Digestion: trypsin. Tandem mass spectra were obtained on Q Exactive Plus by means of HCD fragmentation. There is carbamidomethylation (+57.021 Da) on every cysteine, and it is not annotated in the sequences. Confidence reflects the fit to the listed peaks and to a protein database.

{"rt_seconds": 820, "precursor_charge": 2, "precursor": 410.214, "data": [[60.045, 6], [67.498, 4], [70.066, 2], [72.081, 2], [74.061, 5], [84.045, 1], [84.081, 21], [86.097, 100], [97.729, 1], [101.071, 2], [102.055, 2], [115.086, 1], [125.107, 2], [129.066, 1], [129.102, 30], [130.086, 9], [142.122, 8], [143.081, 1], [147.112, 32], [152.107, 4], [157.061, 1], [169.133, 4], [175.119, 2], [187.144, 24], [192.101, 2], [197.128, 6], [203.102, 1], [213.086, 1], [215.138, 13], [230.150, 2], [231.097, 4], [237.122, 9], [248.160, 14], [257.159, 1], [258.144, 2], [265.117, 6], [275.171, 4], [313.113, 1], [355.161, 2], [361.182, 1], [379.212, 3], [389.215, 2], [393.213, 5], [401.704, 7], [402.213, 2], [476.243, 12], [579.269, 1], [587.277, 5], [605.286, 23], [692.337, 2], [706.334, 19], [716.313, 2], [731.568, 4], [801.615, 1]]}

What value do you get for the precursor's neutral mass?
Multiplying (m/z − 1.00728) by 2 gives a neutral mass of 818.413 Da.

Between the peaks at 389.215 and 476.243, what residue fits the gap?
The residue mass of serine (S) is 87.032, which matches the gap of 87.028.

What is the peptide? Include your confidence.
LTESNQK (99%)

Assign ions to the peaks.
147.112: y1
275.171: y2
389.215: y3
476.243: y4
605.286: y5
706.334: y6
215.138: b2
129.102: y1-H2O
130.086: y1-NH3
257.159: y2-H2O
258.144: y2-NH3
587.277: y5-H2O
197.128: b2-H2O
187.144: a2
203.102: int(TE-CO)
213.086: int(TE-H2O)
231.097: int(TE)
60.045: immonium S
74.061: immonium T
84.045: immonium E-H2O
84.081: immonium K-NH3
86.097: immonium L/I
101.071: immonium Q
102.055: immonium E

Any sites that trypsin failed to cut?
None.

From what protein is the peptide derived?
Serine/threonine-protein kinase N1 (PKN1, Q16512), residues 257 to 263.

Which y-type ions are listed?
y1, y2, y3, y4, y5 and y6.